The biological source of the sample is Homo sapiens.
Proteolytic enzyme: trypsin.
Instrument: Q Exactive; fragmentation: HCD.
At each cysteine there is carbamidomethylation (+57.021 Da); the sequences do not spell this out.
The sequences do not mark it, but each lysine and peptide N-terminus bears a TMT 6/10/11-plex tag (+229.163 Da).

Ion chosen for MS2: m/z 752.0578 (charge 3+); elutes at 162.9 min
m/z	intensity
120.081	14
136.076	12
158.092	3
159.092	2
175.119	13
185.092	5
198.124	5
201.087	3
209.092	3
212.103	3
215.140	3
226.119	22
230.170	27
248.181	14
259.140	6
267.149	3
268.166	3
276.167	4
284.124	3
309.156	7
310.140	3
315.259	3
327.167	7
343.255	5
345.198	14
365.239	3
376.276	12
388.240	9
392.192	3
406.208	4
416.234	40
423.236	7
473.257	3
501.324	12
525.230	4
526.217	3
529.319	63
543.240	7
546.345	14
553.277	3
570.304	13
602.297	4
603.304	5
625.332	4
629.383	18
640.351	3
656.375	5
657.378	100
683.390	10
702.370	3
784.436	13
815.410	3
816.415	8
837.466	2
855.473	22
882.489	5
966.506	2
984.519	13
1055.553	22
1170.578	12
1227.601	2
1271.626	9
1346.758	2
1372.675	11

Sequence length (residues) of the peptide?
Its length is 18 residues.

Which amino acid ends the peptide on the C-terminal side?
Arginine (R).

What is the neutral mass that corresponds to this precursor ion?
Evaluating 3 × (m/z − 1.00728) gives 2253.152 Da.

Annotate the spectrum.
[(175.119, "y(1)"), (276.167, "y(2)"), (423.236, "y(3)"), (570.304, "y(4)"), (683.390, "y(5)"), (784.436, "y(6)"), (855.473, "y(7)"), (984.519, "y(8)"), (1055.553, "y(9)"), (1170.578, "y(10)"), (1271.626, "y(11)"), (1372.675, "y(12)"), (345.198, "b(1)"), (416.234, "b(2)"), (529.319, "b(3)"), (657.378, "b(4)"), (882.489, "b(6)"), (158.092, "y(1)-17"), (259.140, "y(2)-17"), (406.208, "y(3)-17"), (553.277, "y(4)-17"), (837.466, "y(7)-18"), (640.351, "b(4)-17"), (966.506, "b(7)-17"), (388.240, "a(2)"), (501.324, "a(3)"), (629.383, "a(4)"), (198.124, "internal-QP-28"), (201.087, "internal-AE"), (215.140, "internal-TI"), (226.119, "internal-QP"), (309.156, "internal-PQT-18"), (327.167, "internal-PQT"), (543.240, "internal-PQTTD"), (120.081, "imm(F)"), (230.170, "cleaved tag")]

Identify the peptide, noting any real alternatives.
#1 DALQPQTTDAEATIFFTR (99%)

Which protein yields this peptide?
Phosphatidylinositol 4-phosphate 3-kinase C2 domain-containing subunit alpha (PIK3C2A, O00443), residues 1356 to 1373.

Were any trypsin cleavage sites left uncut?
Zero.

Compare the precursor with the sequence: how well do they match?
Expected m/z 752.0566; deviation +1.6 ppm.

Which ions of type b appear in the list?
b1, b2, b3, b4 and b6.